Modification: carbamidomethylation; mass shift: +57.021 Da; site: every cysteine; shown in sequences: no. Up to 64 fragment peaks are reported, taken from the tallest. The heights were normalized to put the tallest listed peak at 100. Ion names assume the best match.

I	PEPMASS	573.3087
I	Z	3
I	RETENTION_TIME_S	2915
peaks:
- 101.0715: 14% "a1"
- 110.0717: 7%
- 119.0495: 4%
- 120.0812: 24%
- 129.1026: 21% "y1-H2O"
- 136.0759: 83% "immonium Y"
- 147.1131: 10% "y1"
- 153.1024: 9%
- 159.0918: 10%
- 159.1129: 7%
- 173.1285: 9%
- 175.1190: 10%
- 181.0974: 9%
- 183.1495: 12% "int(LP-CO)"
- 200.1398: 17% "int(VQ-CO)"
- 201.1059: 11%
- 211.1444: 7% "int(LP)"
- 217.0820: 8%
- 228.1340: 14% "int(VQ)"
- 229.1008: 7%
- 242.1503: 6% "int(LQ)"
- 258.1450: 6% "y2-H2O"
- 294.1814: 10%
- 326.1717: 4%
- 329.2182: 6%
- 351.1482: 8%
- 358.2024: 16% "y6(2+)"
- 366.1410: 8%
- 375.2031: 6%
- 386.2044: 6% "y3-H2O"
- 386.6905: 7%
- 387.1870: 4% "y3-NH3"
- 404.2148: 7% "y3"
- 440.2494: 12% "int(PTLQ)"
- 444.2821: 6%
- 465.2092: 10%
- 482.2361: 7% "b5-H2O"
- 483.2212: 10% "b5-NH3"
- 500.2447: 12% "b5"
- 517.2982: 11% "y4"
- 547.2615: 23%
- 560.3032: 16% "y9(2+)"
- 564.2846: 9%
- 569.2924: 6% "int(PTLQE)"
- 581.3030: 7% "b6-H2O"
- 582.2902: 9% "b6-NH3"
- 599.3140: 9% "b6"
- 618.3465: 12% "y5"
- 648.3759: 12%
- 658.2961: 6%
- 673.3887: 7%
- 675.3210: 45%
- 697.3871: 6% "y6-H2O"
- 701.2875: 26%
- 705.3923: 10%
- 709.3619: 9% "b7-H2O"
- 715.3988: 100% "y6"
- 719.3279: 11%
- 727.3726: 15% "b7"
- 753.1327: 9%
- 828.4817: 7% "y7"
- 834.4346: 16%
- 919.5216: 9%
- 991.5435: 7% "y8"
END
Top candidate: QNGTVVQYLPTLQEK [99%]
PTMs: none
Molecular formula: C76H124N20O25
Theoretical neutral mass: 1716.9046 Da
Protein match: Nuclear pore complex protein Nup214 (NUP214, P35658)
Species: Homo sapiens
Order taken from the database: Q1-V5, Q13-E14
Looks chimeric with: QRFDQPLEASTWLK [z=3] - 547.2615 = b4; 675.3210 = b5; 705.3923 = y6; 834.4346 = y7

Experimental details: The sample: material: SDS-PAGE gel band of immunoprecipitate; treatment: immunoprecipitation with monoclonal antibody; extract: antibody pull-down, in-gel digest. Enzyme: trypsin. Ion dissociation was performed by HCD.